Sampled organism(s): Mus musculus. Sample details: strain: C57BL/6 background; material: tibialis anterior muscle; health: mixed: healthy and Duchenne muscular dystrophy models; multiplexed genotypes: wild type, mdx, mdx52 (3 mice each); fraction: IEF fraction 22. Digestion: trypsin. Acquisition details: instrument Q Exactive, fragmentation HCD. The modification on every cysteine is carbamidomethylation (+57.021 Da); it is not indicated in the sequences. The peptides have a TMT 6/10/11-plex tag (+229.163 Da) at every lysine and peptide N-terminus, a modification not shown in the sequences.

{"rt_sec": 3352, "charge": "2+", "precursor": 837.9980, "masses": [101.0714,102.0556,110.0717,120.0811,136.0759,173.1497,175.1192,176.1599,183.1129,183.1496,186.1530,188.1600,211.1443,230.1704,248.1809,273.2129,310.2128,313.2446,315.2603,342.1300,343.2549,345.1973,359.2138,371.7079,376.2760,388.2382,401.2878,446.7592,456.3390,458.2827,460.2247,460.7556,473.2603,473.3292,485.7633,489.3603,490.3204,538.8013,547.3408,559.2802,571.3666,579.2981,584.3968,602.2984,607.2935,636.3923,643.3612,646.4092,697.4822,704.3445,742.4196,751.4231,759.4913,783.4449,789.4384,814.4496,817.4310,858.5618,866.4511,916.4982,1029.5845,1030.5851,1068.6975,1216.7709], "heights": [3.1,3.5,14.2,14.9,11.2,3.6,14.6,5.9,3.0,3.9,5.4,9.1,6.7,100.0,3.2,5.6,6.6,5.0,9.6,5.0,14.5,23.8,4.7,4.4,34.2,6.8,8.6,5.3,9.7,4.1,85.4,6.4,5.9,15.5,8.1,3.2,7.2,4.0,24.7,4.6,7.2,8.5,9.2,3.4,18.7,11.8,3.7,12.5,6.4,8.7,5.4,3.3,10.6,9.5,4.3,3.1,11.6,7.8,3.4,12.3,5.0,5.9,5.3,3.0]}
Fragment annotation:
y1	376.2760
y2	490.3204
y3	547.3408
y4	646.4092
y5	759.4913
y6	858.5618
y8	1068.6975
b1	345.1973
b2	460.2247
b3	607.2935
b4	704.3445
b5	817.4310
b6	916.4982
b7	1029.5845
a3	579.2981
a5	789.4384
internal PI-CO	183.1496
internal PI	211.1443
internal PIV	310.2128
imm(F)	120.0811
intact tag	230.1704
b7 M+1	1030.5851
Putative peptide: DDFPIVLVGNK
Confidence: secure, 99%
Alternatives: none close
PTMs: only the fixed ones
Calculated mass: 1673.9758 Da
Matched intensity: 60%
Bonds covered: 10 of 10
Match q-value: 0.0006
Protein: Ras-related protein R-Ras (Rras, P10833)
Protein positions: 133-143
Taxon: Mus musculus
Neutral mass: 1673.981 Da
Residues whose order the peaks leave open: none